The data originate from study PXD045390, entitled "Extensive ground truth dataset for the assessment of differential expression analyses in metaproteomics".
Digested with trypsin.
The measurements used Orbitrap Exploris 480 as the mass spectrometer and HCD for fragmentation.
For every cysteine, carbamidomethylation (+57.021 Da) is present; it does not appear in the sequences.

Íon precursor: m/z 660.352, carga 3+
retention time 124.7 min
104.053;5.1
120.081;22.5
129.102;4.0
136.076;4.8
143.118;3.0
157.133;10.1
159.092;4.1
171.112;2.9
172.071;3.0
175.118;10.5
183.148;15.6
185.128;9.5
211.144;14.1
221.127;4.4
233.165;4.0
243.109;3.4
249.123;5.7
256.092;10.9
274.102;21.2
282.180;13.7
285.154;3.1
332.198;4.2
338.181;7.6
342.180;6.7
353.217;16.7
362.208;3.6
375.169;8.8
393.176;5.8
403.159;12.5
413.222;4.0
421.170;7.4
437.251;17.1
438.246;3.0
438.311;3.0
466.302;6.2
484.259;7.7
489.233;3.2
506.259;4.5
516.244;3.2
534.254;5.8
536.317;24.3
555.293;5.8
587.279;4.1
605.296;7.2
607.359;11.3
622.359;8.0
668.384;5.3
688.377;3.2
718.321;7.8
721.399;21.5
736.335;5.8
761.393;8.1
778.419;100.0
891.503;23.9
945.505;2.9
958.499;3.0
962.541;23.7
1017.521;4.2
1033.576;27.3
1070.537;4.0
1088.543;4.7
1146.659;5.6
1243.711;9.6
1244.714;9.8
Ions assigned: y1 175.118; y2 338.181; y3 437.251; y4 536.317; y5 607.359; y6 721.399; y7 778.419; y8 891.503; y9 962.541; y10 1033.576; y11 1146.659; y12 1243.711; y12++ 622.359; b3 274.102; b4 421.170; b5 534.254; b6 605.296; b7 736.335; b11 1088.543; y7-NH3 761.393; y9-NH3 945.505; b3-H2O 256.092; b4-H2O 403.159; b5-H2O 516.244; b6-H2O 587.279; b7-H2O 718.321; b11-H2O 1070.537; a4 393.176; a5 506.259; int(IG-CO) 143.118; int(IA-CO) 157.133; int(IG) 171.112; int(GN) 172.071; int(PL-CO) 183.148; int(IA) 185.128; int(PL) 211.144; int(TF-CO) 221.127; int(GNA) 243.109; int(TF) 249.123; int(PLA) 282.180; int(IGN) 285.154; int(FIA) 332.198; int(PLAA) 353.217; int(TFI) 362.208; int(IAMP) 413.222; int(PLAAI) 466.302; immonium M 104.053; immonium F 120.081; immonium Y 136.076; y12 isotope 1244.714
Proposed sequence: GDTFIAMPLAAIGNAVVYR
Confidence: 0.99
Mods: none | Calculated monoisotopic mass: 1978.0346 Da | Share of listed intensity explained: 90% | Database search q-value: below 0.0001